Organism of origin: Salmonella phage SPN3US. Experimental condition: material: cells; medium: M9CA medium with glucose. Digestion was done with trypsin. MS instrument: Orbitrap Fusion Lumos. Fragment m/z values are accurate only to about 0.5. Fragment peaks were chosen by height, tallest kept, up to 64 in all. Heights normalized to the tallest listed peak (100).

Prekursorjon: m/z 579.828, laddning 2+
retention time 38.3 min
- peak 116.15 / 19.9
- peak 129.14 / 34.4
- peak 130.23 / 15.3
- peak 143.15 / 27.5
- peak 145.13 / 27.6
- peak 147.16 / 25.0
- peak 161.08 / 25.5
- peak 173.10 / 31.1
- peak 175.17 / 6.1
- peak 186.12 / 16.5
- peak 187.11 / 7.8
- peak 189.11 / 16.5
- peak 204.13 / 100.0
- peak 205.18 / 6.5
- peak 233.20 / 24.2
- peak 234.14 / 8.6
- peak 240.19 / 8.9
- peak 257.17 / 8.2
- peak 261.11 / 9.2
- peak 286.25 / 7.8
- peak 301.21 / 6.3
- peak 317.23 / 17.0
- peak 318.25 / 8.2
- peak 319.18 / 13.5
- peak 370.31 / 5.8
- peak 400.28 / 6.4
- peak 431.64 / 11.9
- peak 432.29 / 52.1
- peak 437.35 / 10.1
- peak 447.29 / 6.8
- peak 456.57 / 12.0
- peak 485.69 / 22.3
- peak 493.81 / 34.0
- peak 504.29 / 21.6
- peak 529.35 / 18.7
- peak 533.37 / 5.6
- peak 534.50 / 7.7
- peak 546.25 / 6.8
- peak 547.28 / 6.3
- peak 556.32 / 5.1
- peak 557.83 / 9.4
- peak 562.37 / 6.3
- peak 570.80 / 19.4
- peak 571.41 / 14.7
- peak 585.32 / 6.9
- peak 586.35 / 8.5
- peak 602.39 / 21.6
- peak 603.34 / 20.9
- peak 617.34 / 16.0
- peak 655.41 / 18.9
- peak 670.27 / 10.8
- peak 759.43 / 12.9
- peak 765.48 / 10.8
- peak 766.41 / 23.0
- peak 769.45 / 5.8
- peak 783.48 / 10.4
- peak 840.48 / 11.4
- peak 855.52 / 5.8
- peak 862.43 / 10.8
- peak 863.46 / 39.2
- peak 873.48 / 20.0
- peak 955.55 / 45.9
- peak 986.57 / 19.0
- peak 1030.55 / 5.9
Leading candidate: TALNK[+14.0157]LGGADGK
Posterior probability: 90%
Formula: C49H87N15O17
Calculated monoisotopic mass: 1157.6404 Da
Bond coverage: 11 of 11
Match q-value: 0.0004
Measured neutral mass: 1157.641 Da
Order taken from the database: none
What each peak is:
204.13 → y2
955.55 → b10
129.14 → y1-H2O
493.81 → y10²⁺
173.10 → b2
145.13 → a2
147.16 → y1
504.29 → y6
873.48 → y9
570.80 → parent-H2O²⁺
986.57 → y10
655.41 → b6
529.35 → y11²⁺
186.12 → y2-H2O
617.34 → y7
319.18 → y3
759.43 → y8
840.48 → b9
437.35 → y9²⁺
286.25 → b3
447.29 → y5
400.28 → b4
301.21 → y3-H2O
855.52 → y9-H2O
769.45 → b8